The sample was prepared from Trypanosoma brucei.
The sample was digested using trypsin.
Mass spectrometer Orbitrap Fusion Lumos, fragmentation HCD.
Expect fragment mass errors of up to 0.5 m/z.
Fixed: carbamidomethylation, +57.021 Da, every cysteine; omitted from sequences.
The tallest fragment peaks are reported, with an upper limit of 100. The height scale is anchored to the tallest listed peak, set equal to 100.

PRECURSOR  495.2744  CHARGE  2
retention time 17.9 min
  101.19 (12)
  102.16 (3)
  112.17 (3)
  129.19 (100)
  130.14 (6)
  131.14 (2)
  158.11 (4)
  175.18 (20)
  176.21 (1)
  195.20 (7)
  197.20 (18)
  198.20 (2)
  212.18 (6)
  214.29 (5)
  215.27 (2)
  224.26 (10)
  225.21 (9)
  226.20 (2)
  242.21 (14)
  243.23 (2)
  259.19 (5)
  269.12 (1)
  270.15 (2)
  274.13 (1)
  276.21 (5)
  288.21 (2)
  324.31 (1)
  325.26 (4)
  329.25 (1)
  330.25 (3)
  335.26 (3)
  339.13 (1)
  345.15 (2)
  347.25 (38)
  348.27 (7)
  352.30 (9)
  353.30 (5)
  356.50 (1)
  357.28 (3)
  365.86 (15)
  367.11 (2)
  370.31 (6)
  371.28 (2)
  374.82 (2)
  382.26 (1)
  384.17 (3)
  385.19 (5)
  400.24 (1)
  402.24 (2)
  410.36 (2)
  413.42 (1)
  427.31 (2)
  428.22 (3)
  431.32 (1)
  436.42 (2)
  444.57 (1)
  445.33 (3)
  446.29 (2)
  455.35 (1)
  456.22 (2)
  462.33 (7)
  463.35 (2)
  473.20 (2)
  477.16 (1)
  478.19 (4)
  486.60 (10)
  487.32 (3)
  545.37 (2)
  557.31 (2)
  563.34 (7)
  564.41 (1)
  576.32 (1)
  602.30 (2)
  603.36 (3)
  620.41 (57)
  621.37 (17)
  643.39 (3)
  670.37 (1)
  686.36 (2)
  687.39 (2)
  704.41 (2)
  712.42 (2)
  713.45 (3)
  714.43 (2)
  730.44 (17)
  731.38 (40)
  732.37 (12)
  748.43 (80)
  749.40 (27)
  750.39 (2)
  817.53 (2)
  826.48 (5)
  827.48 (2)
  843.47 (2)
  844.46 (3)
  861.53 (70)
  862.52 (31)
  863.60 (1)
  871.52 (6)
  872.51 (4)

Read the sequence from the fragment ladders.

The neutral mass calculated from the precursor m/z 495.2744 and charge 2+ is 988.534 Da.

Beginning at water plus a proton (19.018), read the y ions from the C-terminus:
y1 175.18: +156.16 = R
y2 276.21: +101.03 = T
y3 347.25: +71.04 = A
y4 462.33: +115.08 = D
y5 563.34: +101.01 = T
y6 620.41: +57.07 = G
y7 748.43: +128.02 = K/Q
y8 861.53: +113.10 = L/I
From the last y ion up to MH+: 128.01 = K/Q

b series, N-terminal residue first, counted from a proton (1.007):
b2 242.21: +241.20 = possibly K/Q + L/I (order not shown)
b3 370.31: +128.10 = K/Q
b4 427.31: +57.00 = G
b6 643.39: +216.08 = possibly D + T, or E + S (order not shown)
Gap from the last b ion to MH+ - H2O: 328.14 = a gap, left open

It matches KLQGTDATR, which is 988.530 Da by calculation. Caveat: nothing in these steps tells L from I or K from Q.

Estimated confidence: high, 99%
Ion assignments: 101.19 (a1), 158.11 (y1-17), 175.18 (y1), 214.29 (a2), 224.26 (b2-18), 242.21 (b2), 259.19 (y2-17), 276.21 (y2), 330.25 (y3-17), 347.25 (y3), 352.30 (b3-18), 365.86 (y7-18^2+), 370.31 (b3), 371.28 (b3 isotope), 427.31 (b4), 445.33 (y4-17), 462.33 (y4), 463.35 (y4 isotope), 486.60 (p-18^2+), 563.34 (y5), 564.41 (y5 isotope), 602.30 (y6-18), 603.36 (y6-17), 620.41 (y6), 621.37 (y6 isotope), 643.39 (b6), 730.44 (y7-18), 731.38 (y7-17), 732.37 (y7-17 isotope), 748.43 (y7), 749.40 (y7 isotope), 843.47 (y8-18), 844.46 (y8-17), 861.53 (y8), 862.52 (y8 isotope)